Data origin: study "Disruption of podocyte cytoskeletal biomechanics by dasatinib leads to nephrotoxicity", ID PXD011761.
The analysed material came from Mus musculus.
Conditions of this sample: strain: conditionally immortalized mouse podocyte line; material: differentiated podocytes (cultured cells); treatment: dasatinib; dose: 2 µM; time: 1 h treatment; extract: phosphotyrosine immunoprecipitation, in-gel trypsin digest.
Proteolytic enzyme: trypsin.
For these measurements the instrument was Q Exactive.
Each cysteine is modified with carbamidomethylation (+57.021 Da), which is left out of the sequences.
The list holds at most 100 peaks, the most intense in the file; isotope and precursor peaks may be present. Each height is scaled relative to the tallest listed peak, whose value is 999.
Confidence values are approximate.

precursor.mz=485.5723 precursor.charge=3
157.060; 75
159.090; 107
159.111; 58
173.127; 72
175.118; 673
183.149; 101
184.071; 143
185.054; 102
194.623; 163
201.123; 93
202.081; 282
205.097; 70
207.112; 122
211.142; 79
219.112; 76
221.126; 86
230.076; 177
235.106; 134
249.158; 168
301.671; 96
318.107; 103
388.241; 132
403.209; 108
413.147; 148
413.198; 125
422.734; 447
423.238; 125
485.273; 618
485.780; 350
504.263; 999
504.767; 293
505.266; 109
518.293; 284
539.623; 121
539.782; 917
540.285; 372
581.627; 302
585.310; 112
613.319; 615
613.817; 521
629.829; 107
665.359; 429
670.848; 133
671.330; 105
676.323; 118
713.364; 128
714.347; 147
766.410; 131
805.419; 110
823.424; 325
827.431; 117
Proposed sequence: NDFAYIEVDGRR
Confidence: 0.99
Modified residues: none
Calculated monoisotopic mass: 1453.6950 Da
Precursor mass error: +0.1 ppm
Intensity explained: 59%
Protein: Cell migration-inducing and hyaluronan-binding protein (Cemip, Q8BI06)
Residues: 1227-1238
Taxon: Mus musculus
Observed mass: 1453.695 Da
Order taken from the database: N1-D2, I6-E7, V8-D9, G10-R11
Identified fragments:
175.118	y1
194.623	y3++
202.081	a2
207.112	internal AY-CO
219.112	internal FA
230.076	b2
235.106	internal AY
301.671	y5++
388.241	y3
422.734	y7++
423.238	y7++ M+1
504.263	y8++
504.767	y8++ M+1
505.266	internal YIEV
539.782	y9++
540.285	y9++ M+1
585.310	y5-NH3
613.319	y10++
613.817	y10++ M+1
713.364	y6-H2O
714.347	y6-NH3
827.431	y7-NH3